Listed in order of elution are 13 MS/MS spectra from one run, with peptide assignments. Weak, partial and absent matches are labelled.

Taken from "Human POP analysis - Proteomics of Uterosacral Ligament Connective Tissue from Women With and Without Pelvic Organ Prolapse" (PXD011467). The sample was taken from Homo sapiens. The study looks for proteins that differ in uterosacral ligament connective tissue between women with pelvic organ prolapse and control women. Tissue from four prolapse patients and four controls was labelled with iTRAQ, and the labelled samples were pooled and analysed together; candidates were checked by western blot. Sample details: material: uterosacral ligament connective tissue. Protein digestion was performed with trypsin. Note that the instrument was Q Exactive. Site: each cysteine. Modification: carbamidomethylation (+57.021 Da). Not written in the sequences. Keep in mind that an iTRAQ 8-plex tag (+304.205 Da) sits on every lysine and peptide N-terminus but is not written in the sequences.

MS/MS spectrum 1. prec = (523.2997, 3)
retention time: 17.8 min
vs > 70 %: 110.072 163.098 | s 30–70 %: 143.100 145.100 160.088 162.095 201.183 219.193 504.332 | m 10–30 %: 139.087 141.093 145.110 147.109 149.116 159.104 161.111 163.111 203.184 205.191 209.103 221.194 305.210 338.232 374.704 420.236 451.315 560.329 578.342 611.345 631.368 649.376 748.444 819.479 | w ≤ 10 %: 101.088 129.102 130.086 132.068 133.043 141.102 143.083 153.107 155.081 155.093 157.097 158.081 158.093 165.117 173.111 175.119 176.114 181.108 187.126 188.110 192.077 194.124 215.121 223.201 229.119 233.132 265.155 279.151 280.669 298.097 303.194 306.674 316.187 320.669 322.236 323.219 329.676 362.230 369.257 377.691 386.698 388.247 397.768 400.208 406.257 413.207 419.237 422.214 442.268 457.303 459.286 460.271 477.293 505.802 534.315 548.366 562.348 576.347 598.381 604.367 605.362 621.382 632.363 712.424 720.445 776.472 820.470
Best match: TATAVAHCK as its M+1 isotope
Reliability: 99%
Theoretical neutral mass: 1565.8809 Da; Explained intensity: 27%; Precursor neutral mass: 1566.877 Da (M+1 peak)
Matched peaks:
451.32 y1+ +K
611.35 y2+ +C
374.70 y3++ +H
406.26 b1+ +T
477.29 b2+ +A
578.34 b3+ +T
649.38 b4+ +A
748.44 b5+ +V
819.48 b6+ +A
459.29 b2-H2O+
560.33 b3-H2O+
631.37 b4-H2O+
621.38 a4+
720.45 a5+
110.07 imm(H)
133.04 imm(C(cam))
305.21 cleaved tag

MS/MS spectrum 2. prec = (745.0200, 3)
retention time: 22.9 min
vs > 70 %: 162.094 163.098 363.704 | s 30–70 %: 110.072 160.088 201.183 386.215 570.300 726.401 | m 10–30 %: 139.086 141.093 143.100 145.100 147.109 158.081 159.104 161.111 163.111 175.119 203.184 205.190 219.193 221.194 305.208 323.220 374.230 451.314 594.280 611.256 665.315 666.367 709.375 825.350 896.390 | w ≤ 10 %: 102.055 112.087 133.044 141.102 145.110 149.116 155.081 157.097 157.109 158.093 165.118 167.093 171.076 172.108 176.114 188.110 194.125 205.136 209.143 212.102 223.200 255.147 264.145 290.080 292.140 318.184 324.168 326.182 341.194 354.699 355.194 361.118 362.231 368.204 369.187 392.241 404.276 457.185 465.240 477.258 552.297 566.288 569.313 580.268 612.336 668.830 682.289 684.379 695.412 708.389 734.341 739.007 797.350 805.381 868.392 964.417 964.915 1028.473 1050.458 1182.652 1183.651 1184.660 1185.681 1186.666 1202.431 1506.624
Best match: CEACAPGHFGDPSRPGGR as its M+1 isotope
Reliability: 99%
Theoretical neutral mass: 2231.0267 Da; Explained intensity: 36%; Precursor neutral mass: 2232.038 Da (M+1 peak)
Matched peaks:
175.12 y1+ +R
386.22 y4+ +PGG
726.40 y7+ +PSR
363.70 y7++
668.83 y13++
465.24 b1+ +C
594.28 b2+ +E
665.32 b3+ +A
825.35 b4+ +C
896.39 b5+ +A
1050.46 b7+ +PG
1506.62 b11+
157.11 y1-H2O+
158.09 y1-NH3+
368.20 y4-H2O+
369.19 y4-NH3+
708.39 y7-H2O+
709.38 y7-NH3+
354.70 y7-H2O++
355.19 y7-NH3++
1028.47 y10-NH3+
566.29 a2+
868.39 a5+
739.01 precursor-NH3+++
212.10 int. PGG
292.14 int. PGH
341.19 int. PSR
361.12 int. EAC
457.19 int. HFGD
611.26 int. PGHFGD
102.06 imm(E)
110.07 imm(H)
112.09 imm(R-NH3)
133.04 imm(C(cam))

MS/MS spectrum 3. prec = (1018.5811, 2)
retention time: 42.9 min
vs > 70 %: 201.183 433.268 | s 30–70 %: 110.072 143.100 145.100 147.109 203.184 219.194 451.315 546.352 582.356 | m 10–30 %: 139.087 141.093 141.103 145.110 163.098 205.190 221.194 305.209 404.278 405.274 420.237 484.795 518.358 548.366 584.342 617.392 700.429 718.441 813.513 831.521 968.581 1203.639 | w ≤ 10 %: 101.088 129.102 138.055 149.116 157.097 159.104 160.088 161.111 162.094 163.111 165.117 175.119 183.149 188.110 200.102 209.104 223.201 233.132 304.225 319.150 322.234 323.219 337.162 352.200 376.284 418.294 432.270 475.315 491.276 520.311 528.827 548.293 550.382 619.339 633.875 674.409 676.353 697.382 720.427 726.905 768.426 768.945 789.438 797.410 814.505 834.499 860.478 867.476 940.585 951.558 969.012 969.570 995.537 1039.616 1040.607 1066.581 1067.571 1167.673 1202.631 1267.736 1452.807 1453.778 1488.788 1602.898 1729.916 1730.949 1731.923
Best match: QIATLHAQVADMK as its M+2 isotope
Reliability: 99%
Theoretical neutral mass: 2033.1553 Da; Explained intensity: 41%; Precursor neutral mass: 2035.148 Da (M+2 peak)
Matched peaks:
451.32 y1+ +K
582.36 y2+ +M
697.38 y3+ +D
768.43 y4+ +A
995.54 y6+ +QV
1066.58 y7+ +A
1203.64 y8+ +H
433.27 b1+ +Q
546.35 b2+ +I
617.39 b3+ +A
718.44 b4+ +T
831.52 b5+ +L
968.58 b6+ +H
484.80 b6++
1039.62 b7+ +A
520.31 b7++
1167.67 b8+ +Q
584.34 b8++
633.88 b9++ +V
1452.81 b11+ +AD
726.91 b11++
700.43 b4-H2O+
813.51 b5-H2O+
951.56 b6-NH3+
405.27 a1+
518.36 a2+
940.59 a6+
337.16 int. HAQ
110.07 imm(H)
305.21 cleaved tag

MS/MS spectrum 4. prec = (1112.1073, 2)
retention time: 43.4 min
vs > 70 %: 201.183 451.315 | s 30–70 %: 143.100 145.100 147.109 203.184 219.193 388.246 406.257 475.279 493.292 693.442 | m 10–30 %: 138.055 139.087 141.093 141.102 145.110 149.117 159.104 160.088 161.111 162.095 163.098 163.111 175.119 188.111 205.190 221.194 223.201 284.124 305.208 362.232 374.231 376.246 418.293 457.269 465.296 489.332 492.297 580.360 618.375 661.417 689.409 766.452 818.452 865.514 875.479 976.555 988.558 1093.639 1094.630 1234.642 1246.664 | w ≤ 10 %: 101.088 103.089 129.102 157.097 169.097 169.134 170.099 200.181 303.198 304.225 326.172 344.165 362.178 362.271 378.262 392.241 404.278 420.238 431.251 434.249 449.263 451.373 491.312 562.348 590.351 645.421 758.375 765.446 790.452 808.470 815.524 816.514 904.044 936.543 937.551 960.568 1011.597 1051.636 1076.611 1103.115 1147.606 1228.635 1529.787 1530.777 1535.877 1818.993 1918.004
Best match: TSPVEGLSGNPADLEK as its M+1 isotope
Reliability: 99%
Theoretical neutral mass: 2221.2052 Da; Explained intensity: 33%; Precursor neutral mass: 2222.200 Da (M+1 peak)
Matched peaks:
451.32 y1+ +K
580.36 y2+ +E
693.44 y3+ +L
808.47 y4+ +D
976.56 y6+ +PA
1147.61 y8+ +GN
1234.64 y9+ +S
406.26 b1+ +T
493.29 b2+ +S
590.35 b3+ +P
689.41 b4+ +V
818.45 b5+ +E
875.48 b6+ +G
988.56 b7+ +L
1246.66 b10+ +SGN
1529.79 b13+ +PAD
790.45 y4-H2O+
475.28 b2-H2O+
1228.64 b10-H2O+
378.26 a1+
465.30 a2+
562.35 a3+
661.42 a4+
960.57 a7+
1103.12 precursor-NH3++
284.12 int. PAD
326.17 int. PVE
1530.78 b13+ M+1

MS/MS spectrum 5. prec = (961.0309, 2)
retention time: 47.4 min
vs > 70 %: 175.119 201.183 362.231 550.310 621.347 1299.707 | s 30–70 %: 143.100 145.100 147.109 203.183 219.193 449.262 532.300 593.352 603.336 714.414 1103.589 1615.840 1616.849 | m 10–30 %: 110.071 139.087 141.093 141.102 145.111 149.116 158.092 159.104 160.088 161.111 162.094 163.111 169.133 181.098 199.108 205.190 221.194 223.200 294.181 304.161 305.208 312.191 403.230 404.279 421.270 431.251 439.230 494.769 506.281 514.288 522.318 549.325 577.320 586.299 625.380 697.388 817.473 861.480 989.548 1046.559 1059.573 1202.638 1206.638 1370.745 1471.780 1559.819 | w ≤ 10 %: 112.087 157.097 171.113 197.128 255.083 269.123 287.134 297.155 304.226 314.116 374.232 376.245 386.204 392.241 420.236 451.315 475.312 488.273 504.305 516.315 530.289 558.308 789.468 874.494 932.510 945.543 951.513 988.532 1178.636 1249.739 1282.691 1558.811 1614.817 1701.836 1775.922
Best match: GSTAPVGGGAFPTIVER as its M+1 isotope
Reliability: 99%
Theoretical neutral mass: 1919.0419 Da; Explained intensity: 57%; Precursor neutral mass: 1920.047 Da (M+1 peak)
Matched peaks:
175.12 y1+ +R
304.16 y2+ +E
403.23 y3+ +V
516.32 y4+ +I
714.41 y6+ +PT
861.48 y7+ +F
932.51 y8+ +A
989.55 y9+ +G
1046.56 y10+ +G
1103.59 y11+ +G
1202.64 y12+ +V
1299.71 y13+ +P
1370.75 y14+ +A
1471.78 y15+ +T
1558.81 y16+ +S
362.23 b1+ +G
449.26 b2+ +S
550.31 b3+ +T
621.35 b4+ +A
817.47 b6+ +PV
874.49 b7+ +G
988.53 b9+ +GG
1059.57 b10+ +A
1206.64 b11+ +F
158.09 y1-NH3+
287.13 y2-NH3+
386.20 y3-NH3+
697.39 y6-NH3+
1282.69 y13-NH3+
431.25 b2-H2O+
532.30 b3-H2O+
603.34 b4-H2O+
421.27 a2+
522.32 a3+
593.35 a4+
951.51 precursor-H2O++
157.10 int. VG
169.13 int. PV-CO
171.11 int. PT-CO
181.10 int. PT-H2O
197.13 int. PV
199.11 int. PT
294.18 int. PTI-H2O
312.19 int. PTI
439.23 int. PVGGGA
112.09 imm(R-NH3)
1559.82 y16+ M+1

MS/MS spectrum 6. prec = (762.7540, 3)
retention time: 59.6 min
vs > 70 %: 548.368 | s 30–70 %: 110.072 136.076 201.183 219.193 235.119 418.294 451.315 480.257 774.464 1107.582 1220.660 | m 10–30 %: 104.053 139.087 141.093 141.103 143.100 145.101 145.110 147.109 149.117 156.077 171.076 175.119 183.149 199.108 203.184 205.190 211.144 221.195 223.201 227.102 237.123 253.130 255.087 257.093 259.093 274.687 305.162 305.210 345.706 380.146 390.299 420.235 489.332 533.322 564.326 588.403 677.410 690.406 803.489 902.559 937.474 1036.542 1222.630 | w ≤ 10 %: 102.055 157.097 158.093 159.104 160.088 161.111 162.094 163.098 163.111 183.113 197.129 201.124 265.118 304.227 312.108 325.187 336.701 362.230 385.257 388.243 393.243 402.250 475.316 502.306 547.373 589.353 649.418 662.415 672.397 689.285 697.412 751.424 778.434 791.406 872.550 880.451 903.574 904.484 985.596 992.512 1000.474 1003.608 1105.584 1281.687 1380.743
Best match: GINTLVTYDMVPEPK as its M+1 isotope
Reliability: 99%
Theoretical neutral mass: 2284.2598 Da; Explained intensity: 28%; Precursor neutral mass: 2285.240 Da (M+1 peak)
Matched peaks:
451.32 y1+ +K
548.37 y2+ +P
274.69 y2++
677.41 y3+ +E
774.46 y4+ +P
362.23 b1+ +G
475.32 b2+ +I
589.35 b3+ +N
690.41 b4+ +T
803.49 b5+ +L
902.56 b6+ +V
1003.61 b7+ +T
1281.69 b9+ +YD
672.40 b4-H2O+
985.60 b7-H2O+
662.42 a4+
380.15 int. TYD
102.06 imm(E)
104.05 imm(M)
136.08 imm(Y)
305.21 cleaved tag

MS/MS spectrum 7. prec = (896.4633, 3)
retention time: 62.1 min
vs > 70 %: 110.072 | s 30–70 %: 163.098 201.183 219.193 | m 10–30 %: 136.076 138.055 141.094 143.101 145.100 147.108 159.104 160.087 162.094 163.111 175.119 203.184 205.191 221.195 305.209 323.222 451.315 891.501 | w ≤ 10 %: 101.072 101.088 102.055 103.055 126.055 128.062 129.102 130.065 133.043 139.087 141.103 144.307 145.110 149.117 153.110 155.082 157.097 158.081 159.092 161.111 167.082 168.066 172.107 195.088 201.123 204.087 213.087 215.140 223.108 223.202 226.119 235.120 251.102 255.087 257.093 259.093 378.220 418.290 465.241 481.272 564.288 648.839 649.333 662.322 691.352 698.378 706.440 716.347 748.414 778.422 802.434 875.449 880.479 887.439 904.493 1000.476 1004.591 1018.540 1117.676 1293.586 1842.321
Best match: SGDTLLLLHHGDFSAEEVFHR as its M+3 isotope
Reliability: 70%
Precursor neutral mass: 2686.368 Da (M+3 peak)
Matched peaks:
175.12 y1+ +R
887.44 y7+
1293.59 y11+
564.29 b3+ +SGD
778.42 b5+ +TL
891.50 b6+ +L
1004.59 b7+ +L
1117.68 b8+ +L
102.06 imm(E)
110.07 imm(H)
305.21 cleaved tag

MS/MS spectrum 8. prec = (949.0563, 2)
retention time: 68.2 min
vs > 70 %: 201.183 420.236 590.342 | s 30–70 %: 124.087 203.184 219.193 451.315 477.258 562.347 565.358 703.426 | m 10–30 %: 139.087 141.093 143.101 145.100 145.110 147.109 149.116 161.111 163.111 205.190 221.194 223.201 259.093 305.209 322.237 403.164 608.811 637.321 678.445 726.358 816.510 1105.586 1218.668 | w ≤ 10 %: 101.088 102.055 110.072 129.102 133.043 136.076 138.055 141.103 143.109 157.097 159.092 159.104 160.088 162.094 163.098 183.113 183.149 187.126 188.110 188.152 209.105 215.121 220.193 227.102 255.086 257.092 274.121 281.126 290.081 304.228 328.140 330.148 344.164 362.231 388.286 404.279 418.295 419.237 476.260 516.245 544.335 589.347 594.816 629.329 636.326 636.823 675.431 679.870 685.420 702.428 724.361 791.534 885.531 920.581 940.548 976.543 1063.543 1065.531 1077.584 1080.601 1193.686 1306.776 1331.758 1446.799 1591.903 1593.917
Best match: DGIILCELINK as its M+1 isotope
Reliability: 99%
Theoretical neutral mass: 1895.1011 Da; Explained intensity: 42%; Precursor neutral mass: 1896.098 Da (M+1 peak)
Matched peaks:
451.32 y1+ +K
565.36 y2+ +N
678.45 y3+ +I
791.53 y4+ +L
920.58 y5+ +E
1080.60 y6+ +C
1193.69 y7+ +L
1306.78 y8+ +I
420.24 b1+ +D
477.26 b2+ +G
590.34 b3+ +I
703.43 b4+ +I
816.51 b5+ +L
976.54 b6+ +C
1105.59 b7+ +E
1218.67 b8+ +L
1331.76 b9+ +I
685.42 b4-H2O+
562.35 a3+
675.43 a4+
1077.58 a7+
403.16 int. LCE
516.25 int. ILCE
102.06 imm(E)
133.04 imm(C(cam))

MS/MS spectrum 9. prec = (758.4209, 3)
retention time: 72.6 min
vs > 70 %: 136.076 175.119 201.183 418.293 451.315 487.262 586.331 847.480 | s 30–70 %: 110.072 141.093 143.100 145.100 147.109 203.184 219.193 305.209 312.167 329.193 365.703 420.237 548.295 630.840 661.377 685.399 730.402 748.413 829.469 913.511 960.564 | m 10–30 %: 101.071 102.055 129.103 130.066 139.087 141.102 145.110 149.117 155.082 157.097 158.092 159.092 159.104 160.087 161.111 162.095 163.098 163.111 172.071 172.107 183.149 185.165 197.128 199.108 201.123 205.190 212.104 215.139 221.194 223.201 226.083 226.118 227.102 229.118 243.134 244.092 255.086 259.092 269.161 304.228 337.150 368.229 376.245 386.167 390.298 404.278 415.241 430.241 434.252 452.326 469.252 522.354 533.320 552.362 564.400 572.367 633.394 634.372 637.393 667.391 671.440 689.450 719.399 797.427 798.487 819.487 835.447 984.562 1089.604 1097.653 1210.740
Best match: DQLSVLENGVDIVVGTPGR as its M+1 isotope
Reliability: 98%
Theoretical neutral mass: 2271.2377 Da; Explained intensity: 38%; Precursor neutral mass: 2272.241 Da (M+1 peak)
Matched peaks:
175.12 y1+ +R
329.19 y3+ +PG
430.24 y4+ +T
487.26 y5+ +G
586.33 y6+ +V
685.40 y7+ +V
798.49 y8+ +I
913.51 y9+ +D
420.24 b1+ +D
548.30 b2+ +Q
661.38 b3+ +L
748.41 b4+ +S
847.48 b5+ +V
960.56 b6+ +L
1089.60 b7+ +E
158.09 y1-NH3+
312.17 y3-NH3+
469.25 y5-H2O+
667.39 y7-H2O+
797.43 y16-H2O++
730.40 b4-H2O+
829.47 b5-H2O+
633.39 a3+
819.49 a5+
386.17 int. NGVD
101.07 imm(Q)
102.06 imm(E)

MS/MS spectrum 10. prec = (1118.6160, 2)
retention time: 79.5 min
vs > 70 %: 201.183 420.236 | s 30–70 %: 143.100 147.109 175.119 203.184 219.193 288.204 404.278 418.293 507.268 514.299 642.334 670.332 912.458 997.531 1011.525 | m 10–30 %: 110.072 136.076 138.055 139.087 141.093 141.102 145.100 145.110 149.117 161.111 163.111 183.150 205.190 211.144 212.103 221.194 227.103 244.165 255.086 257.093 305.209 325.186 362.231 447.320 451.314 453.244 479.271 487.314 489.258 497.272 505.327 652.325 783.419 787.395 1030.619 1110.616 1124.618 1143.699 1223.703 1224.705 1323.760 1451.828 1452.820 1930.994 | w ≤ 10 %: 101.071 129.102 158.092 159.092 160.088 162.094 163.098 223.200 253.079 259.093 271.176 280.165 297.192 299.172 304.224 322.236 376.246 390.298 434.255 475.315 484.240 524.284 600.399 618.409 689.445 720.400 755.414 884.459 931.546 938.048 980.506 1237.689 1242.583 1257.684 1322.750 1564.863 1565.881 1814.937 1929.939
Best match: DSYIEVLLPLGSEPELR as its M+2 isotope
Reliability: 99%
Theoretical neutral mass: 2233.2149 Da; Explained intensity: 45%; Precursor neutral mass: 2235.217 Da (M+2 peak)
Matched peaks:
175.12 y1+ +R
288.20 y2+ +L
514.30 y4+ +PE
787.40 y7+ +GSE
997.53 y9+ +PL
1110.62 y10+ +L
1223.70 y11+ +L
1322.75 y12+ +V
1451.83 y13+ +E
420.24 b1+ +D
507.27 b2+ +S
670.33 b3+ +Y
783.42 b4+ +I
912.46 b5+ +E
1011.53 b6+ +V
1124.62 b7+ +L
1237.69 b8+ +L
158.09 y1-NH3+
271.18 y2-NH3+
497.27 y4-NH3+
980.51 y9-NH3+
489.26 b2-H2O+
652.33 b3-H2O+
479.27 a2+
642.33 a3+
183.15 int. LP-CO
211.14 int. LP
227.10 int. EP
484.24 int. PLGSE
136.08 imm(Y)
1224.71 y11+ M+1
1323.76 y12+ M+1
1452.82 y13+ M+1

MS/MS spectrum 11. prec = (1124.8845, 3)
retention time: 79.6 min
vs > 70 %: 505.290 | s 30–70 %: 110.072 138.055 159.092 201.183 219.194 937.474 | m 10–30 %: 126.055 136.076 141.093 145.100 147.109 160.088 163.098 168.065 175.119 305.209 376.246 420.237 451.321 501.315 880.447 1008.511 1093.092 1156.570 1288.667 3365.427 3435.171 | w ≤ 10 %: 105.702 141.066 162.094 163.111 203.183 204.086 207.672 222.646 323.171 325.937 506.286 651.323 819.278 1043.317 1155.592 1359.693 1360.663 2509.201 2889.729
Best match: AEPPQCTSLAWSADGQTLFAGYTDNLVR
Reliability: 90%
Theoretical neutral mass: 3371.6399 Da; Explained intensity: 41%; Precursor neutral mass: 3371.632 Da
Matched peaks:
175.12 y1+ +R
501.32 y4+ +NLV
880.45 y7+ +YTD
937.47 y8+ +G
1008.51 y9+ +A
1155.59 y10+ +F
376.25 b1+ +A
505.29 b2+ +E
1288.67 b9+
1359.69 b10+ +A
323.17 int. PPQ
136.08 imm(Y)
159.09 imm(W)

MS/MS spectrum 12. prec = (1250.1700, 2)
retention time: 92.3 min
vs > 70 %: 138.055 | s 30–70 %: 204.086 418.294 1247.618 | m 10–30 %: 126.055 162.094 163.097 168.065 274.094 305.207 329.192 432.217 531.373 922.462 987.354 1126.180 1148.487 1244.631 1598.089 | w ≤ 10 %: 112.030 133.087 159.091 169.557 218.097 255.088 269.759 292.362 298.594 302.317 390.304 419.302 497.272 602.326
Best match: IIYSPTVGDPIDEYTTVPGR as its M+2 isotope
Reliability: 75%
Precursor neutral mass: 2498.325 Da (M+2 peak)
Matched peaks:
329.19 y3+ +PGR
922.46 y8+
1247.62 y11+ +PID
418.29 b1+ +I
531.37 b2+ +I
390.30 a1+

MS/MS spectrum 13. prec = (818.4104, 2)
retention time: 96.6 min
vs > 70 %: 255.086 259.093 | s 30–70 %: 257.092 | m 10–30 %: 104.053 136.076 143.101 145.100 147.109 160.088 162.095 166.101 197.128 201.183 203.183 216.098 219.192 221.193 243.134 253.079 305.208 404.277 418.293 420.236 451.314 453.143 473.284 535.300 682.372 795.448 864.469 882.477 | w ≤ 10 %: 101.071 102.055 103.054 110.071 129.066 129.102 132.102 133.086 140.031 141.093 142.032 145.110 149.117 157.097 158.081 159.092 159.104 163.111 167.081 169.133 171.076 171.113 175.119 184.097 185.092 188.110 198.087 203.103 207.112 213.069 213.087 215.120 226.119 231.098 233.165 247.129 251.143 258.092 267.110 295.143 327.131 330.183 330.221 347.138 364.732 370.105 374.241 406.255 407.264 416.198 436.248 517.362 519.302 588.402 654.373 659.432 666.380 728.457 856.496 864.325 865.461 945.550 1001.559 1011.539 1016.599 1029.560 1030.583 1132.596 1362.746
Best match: TEFLSFMNTEL
Reliability: 80%
Precursor neutral mass: 1634.806 Da
Matched peaks:
132.10 y1+ +L
406.26 b1+ +T
535.30 b2+ +E
682.37 b3+ +F
795.45 b4+ +L
882.48 b5+ +S
1029.56 b6+ +F
243.13 y2-H2O+
864.47 b5-H2O+
1011.54 b6-H2O+
654.37 a3+
1001.56 a6+
102.06 imm(E)
104.05 imm(M)